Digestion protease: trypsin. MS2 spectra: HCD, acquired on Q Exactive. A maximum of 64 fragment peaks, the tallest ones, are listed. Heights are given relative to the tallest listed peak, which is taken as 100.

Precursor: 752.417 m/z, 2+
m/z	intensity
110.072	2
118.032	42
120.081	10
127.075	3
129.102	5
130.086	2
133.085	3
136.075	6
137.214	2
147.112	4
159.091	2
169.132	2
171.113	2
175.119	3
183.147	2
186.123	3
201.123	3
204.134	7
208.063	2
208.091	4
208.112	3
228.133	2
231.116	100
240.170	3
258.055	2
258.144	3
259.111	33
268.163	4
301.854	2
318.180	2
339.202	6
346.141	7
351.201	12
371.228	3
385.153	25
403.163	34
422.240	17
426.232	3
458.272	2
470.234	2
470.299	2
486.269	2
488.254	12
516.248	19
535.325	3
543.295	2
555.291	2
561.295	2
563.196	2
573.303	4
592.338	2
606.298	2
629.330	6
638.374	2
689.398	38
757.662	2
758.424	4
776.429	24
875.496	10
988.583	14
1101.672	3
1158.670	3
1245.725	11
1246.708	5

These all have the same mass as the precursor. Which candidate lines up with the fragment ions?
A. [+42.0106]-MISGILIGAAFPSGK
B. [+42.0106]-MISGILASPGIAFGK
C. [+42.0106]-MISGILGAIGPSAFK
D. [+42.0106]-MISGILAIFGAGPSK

Answer: B, [+42.0106]-MISGILASPGIAFGK.

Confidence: firm
Peak annotations: 120.081 [imm F]; 129.102 [y1-H2O]; 130.086 [y1-NH3]; 147.112 [y1]; 186.123 [y2-H2O]; 204.134 [y2]; 258.144 [int ISG]; 268.163 [int PGI]; 339.202 [int PGIA]; 351.201 [y3]; 371.228 [int ISGI]; 422.240 [y4]; 486.269 [int PGIAF]; 535.325 [y5]; 543.295 [int PGIAFG]; 592.338 [y6]; 689.398 [y7]; 758.424 [y8-H2O]; 776.429 [y8]